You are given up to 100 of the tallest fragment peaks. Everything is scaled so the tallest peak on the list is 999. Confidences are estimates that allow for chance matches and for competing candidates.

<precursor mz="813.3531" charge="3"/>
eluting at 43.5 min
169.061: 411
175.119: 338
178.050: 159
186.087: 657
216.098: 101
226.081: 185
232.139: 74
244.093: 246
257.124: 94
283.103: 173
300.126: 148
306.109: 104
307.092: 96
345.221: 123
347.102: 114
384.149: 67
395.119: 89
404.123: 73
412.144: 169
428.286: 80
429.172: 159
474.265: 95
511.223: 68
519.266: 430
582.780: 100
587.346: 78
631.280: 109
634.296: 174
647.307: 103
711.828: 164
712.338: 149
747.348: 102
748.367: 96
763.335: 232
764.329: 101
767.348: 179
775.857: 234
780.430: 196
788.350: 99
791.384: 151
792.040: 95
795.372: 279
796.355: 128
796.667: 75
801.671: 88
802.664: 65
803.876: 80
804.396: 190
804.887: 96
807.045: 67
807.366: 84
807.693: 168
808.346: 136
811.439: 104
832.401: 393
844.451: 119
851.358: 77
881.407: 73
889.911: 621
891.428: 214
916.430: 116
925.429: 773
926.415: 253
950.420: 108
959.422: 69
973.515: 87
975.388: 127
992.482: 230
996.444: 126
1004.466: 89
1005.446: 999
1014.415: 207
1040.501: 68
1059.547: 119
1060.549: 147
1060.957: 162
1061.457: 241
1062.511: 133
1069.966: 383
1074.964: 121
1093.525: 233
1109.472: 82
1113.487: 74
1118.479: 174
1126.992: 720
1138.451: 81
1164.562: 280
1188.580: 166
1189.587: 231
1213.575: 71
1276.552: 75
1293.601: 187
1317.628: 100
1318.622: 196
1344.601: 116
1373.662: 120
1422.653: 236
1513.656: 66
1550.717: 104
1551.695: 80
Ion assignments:
175.119 y1 +R
519.266 y4 +GTW
634.296 y5 +D
763.335 y6 +E
891.428 y7 +K
992.482 y8 +T
1093.525 y9 +T
1164.562 y10 +A
582.780 y10^2+
1293.601 y11 +E
647.307 y11^2+
1422.653 y12 +E
711.828 y12^2+
1550.717 y13 +Q
775.857 y13^2+
832.401 y14^2+ +L
889.911 y15^2+ +D
925.429 y16^2+ +A
1005.446 y17^2+ +C[Carbamidomethyl]
1069.966 y18^2+ +E
1126.992 y19^2+ +N
186.087 b2 +GQ
300.126 b3 +N
429.172 b4 +E
767.348 y13-17^2+
916.430 y16-18^2+
996.444 y17-18^2+
1060.957 y18-18^2+
1061.457 y18-17^2+
1118.479 y19-17^2+
169.061 b2-17
283.103 b3-17
412.144 b4-17
216.098 internal-NE-28
226.081 internal-NE-18
244.093 internal-NE
347.102 internal-C[Carbamidomethyl]AD
404.123 internal-NEC[Carbamidomethyl]
Likeliest peptide: GQNEC[Carbamidomethyl]ADLQEEATTKEDGTWR, 99%
PTMs: carbamidomethylation on C5 | Formula: C98H152N30O41S | Calculated monoisotopic mass: 2437.0452 Da | Cleavages seen: 17 of 20

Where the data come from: Sample species: Nasonia vitripennis. Proteolytic enzyme: trypsin. Which instrument? Q Exactive HF.